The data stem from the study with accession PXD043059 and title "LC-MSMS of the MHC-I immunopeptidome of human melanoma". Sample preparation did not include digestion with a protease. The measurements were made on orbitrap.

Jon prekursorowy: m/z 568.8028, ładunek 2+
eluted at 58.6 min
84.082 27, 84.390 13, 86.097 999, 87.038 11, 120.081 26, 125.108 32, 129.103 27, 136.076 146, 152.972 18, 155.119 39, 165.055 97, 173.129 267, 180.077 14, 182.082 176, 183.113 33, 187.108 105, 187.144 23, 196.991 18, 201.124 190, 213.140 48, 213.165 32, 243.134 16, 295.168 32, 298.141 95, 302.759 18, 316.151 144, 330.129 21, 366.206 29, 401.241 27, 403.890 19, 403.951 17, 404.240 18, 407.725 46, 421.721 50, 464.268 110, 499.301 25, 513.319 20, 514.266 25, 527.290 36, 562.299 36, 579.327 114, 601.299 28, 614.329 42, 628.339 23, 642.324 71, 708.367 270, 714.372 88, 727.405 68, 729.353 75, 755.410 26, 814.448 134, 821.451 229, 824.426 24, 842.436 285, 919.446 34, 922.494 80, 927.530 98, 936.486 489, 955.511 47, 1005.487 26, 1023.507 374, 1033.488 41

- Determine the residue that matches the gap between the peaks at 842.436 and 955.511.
  Taking the difference yields 113.075, in agreement with leucine or isoleucine (L/I), residue mass 113.084.

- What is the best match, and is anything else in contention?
  LSDIERQIY [confident]

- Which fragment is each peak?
  86.097 → imm(L/I)
136.076 → imm(Y)
173.129 → a2
182.082 → y1
183.113 → b2-H2O
201.124 → b2
243.134 → int. IE
295.168 → y2
298.141 → b3-H2O
316.151 → b3
421.721 → b7++
514.266 → int. DIER
527.290 → int. IERQ
562.299 → y4-NH3
579.327 → y4
708.367 → y5
714.372 → b6
821.451 → y6
824.426 → b7-H2O
842.436 → b7
919.446 → y7-NH3
927.530 → a8
936.486 → y7
955.511 → b8
1005.487 → y8-H2O
1023.507 → y8

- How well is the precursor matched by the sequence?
  We calculate m/z 568.8009, so the error is +3.3 ppm.

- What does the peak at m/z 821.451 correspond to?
  That's y6 at m/z 821.451, in other words the last 6 residues (IERQIY), charge 1+.

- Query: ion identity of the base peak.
  The identity of the m/z 86.097 peak is imm(L/I): the immonium ion of leucine or isoleucine.

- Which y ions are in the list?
  y1, y2, y4, y5, y6, y7 and y8.